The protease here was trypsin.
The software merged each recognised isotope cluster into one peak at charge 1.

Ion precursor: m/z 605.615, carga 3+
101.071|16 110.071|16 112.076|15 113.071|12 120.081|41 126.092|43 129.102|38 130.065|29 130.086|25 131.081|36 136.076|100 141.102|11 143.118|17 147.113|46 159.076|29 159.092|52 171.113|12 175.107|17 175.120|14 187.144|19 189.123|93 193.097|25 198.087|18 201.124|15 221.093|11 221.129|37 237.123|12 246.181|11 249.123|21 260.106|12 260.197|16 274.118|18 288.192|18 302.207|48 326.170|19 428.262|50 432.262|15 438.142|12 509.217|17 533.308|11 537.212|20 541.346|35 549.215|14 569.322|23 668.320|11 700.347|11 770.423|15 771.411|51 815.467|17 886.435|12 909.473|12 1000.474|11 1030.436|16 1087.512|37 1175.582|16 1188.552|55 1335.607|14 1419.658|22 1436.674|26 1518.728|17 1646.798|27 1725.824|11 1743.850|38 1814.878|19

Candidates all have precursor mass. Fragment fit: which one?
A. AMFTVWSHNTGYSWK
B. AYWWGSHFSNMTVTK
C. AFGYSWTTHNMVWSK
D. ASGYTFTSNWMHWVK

D, i.e. ASGYTFTSNWMHWVK. The b and y ion matches total 1 for A, 1 for B, 1 for C and 13 for D.

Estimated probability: 99%
Fragment ions: 136.076 [imm. Y], 1188.552 [y9], 159.092 [imm. W], 147.113 [y1], 120.081 [imm. F], 129.102 [y1-H2O], 1087.512 [y8], 131.081 [a2], 159.076 [b2], 1436.674 [y11], 130.086 [y1-NH3], 569.322 [y4], 1419.658 [y11-NH3], 198.087 [b3-H2O], 110.071 [imm. H], 432.262 [y3], 1335.607 [y10], 886.435 [y6], 1000.474 [y7], 668.320 [y10++], 700.347 [y5], 246.181 [y2]